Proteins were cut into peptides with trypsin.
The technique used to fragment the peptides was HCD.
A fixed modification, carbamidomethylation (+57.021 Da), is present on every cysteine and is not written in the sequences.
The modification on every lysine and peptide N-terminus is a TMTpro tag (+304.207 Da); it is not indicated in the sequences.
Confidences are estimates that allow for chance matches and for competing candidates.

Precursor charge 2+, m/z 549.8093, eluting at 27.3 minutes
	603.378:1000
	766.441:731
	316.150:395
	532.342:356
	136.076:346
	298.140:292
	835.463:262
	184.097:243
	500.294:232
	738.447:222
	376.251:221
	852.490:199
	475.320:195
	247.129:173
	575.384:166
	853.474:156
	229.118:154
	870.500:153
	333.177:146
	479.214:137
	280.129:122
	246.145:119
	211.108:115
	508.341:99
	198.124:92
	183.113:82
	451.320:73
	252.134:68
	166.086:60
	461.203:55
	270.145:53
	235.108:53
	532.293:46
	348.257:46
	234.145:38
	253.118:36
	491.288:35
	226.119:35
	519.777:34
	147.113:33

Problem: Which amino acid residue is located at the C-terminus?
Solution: Asparagine, N.

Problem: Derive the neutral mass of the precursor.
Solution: Mass (neutral) 1097.604 Da, computed as (m/z − 1.00728) × 2.

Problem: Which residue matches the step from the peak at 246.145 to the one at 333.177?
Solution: Measured gap 87.032 versus residue mass 87.032: a match to serine (S).

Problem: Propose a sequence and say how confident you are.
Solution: GIQYSLN
Certainty: highly likely

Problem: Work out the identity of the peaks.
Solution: 246.145 [y2]; 333.177 [y3]; 475.320 [b2]; 603.378 [b3]; 766.441 [b4]; 853.474 [b5]; 229.118 [y2-17]; 316.150 [y3-17]; 479.214 [y4-17]; 835.463 [b5-18]; 575.384 [a3]; 738.447 [a4]; 136.076 [imm. Y]

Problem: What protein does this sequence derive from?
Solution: Dystrobrevin alpha (Dtna, Q9D2N4), residues 388 to 394.